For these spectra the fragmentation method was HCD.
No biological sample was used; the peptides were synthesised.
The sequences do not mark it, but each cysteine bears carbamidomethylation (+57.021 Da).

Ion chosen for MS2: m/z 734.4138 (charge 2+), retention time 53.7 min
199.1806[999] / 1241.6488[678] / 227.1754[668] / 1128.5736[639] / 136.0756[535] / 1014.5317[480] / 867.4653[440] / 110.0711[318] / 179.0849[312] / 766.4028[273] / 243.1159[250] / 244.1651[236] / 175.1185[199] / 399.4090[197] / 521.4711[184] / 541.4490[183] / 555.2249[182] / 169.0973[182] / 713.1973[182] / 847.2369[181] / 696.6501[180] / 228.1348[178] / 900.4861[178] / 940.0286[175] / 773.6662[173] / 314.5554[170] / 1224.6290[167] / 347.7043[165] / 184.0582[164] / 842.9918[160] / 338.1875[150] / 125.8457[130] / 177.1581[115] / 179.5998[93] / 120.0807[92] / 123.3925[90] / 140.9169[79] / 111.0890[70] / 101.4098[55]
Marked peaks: y1 (175.1185) | y2 (338.1875) | y6 (766.4028) | y7 (867.4653) | y8 (1014.5317) | y9 (1128.5736) | y10 (1241.6488) | b2 (227.1754) | y10-NH3 (1224.6290) | a2 (199.1806) | internal-LN (228.1348) | immonium F (120.0807) | immonium Y (136.0756)
ID: IILNFTSLDLYR
Probability: 0.99
Close rivals: none
Mods: none
Theoretical neutral mass: 1466.8133 Da
Error: -0.2 ppm
Backbone bonds with an ion: 7 of 11
Measured neutral mass: 1466.813 Da